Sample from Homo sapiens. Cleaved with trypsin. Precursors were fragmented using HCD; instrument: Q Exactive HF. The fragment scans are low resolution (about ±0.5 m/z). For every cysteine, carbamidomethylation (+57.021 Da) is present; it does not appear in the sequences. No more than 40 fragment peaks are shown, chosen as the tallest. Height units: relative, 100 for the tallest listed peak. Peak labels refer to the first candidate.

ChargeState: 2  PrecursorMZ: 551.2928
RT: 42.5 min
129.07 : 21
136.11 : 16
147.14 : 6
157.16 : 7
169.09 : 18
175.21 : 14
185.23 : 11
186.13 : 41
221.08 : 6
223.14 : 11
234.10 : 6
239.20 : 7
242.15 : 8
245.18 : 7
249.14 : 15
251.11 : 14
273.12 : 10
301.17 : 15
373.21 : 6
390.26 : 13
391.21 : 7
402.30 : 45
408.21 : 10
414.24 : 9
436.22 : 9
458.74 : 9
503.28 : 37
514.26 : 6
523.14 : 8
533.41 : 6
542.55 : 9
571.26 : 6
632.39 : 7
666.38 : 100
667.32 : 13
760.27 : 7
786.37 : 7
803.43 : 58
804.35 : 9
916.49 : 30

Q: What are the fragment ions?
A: 136.11 imm. Y, 157.16 y1-H2O, 169.09 b2-NH3, 175.21 y1, 186.13 b2, 245.18 y2-NH3, 373.21 y3-NH3, 390.26 y3, 402.30 y6++, 408.21 a4, 436.22 b4, 458.74 y7++, 503.28 y4, 542.55 precursor-H2O++, 571.26 a5, 666.38 y5, 667.32 y5 iso1, 786.37 y6-NH3, 803.43 y6, 804.35 y6 iso1, 916.49 y7

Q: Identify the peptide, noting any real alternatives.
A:
  GQLHYLQSR: 0.99

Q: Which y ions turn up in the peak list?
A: y1, y3, y4, y5, y6 and y7.

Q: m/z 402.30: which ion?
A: The ion y6++ gives the peak at m/z 402.30; it corresponds to the last 6 residues (HYLQSR), charge 2+.

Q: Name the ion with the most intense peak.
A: The peak at m/z 666.38 comes from y5, that is, the last 5 residues (YLQSR), charge 1+.

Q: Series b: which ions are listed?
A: b2 and b4.